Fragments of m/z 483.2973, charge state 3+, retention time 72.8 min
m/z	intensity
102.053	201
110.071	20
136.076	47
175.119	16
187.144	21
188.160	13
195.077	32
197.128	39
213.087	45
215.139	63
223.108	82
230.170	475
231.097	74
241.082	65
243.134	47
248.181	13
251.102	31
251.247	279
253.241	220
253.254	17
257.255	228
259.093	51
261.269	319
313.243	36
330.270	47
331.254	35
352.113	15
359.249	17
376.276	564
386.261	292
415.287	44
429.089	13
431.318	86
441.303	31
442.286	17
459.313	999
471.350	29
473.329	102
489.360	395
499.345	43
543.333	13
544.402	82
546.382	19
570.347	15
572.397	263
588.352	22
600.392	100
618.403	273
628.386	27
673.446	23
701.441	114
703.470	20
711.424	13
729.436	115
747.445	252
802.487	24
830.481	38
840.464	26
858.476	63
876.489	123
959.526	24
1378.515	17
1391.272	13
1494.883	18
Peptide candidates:
1. TK[TMT6plex]IEEELK[TMT6plex] | 99%
Modifications: a TMT 6/10/11-plex tag on K2 and a TMT 6/10/11-plex tag on K8
Calculated monoisotopic mass: 1446.8699 Da
Precursor mass error: +0.1 ppm
Intensity explained: 64%
Cleavages seen: 6 of 7
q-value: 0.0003
Taxon: Mytilus galloprovincialis
Precursor neutral mass: 1446.870 Da
Stretches of unproven order: T1-K2
Peak assignments: 459.31 = b2 | 376.28 = y1 | 230.17 = intact tag | 489.36 = y2 | 618.40 = y3 | 572.40 = b3 | 747.45 = y4 | 876.49 = y5 | 729.44 = y4-18 | 701.44 = b4 | 600.39 = y3-18 | 431.32 = a2 | 544.40 = a3 | 231.10 = EE-28 internal | 241.08 = EE-18 internal | 215.14 = IE-28 internal | 858.48 = y5-18 | 259.09 = EE internal | 243.13 = IE internal | 830.48 = b5 | 441.30 = b2-18 | 471.35 = y2-18 | 802.49 = a5 | 959.53 = b6 | 673.45 = a4 | 442.29 = b2-17 | 359.25 = y1-17

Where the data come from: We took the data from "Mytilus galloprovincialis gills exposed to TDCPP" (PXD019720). The sample was prepared from Mytilus galloprovincialis. Recorded for this sample: run type: fraction series; material: gills; mixed conditions: control, solvent control (acetone) and TDCPP 10 µg/L at 7 and 28 days; extract: high pH reversed-phase peptide fraction; fraction: fraction 2. Digested with trypsin. Note that the instrument was LTQ Orbitrap Elite.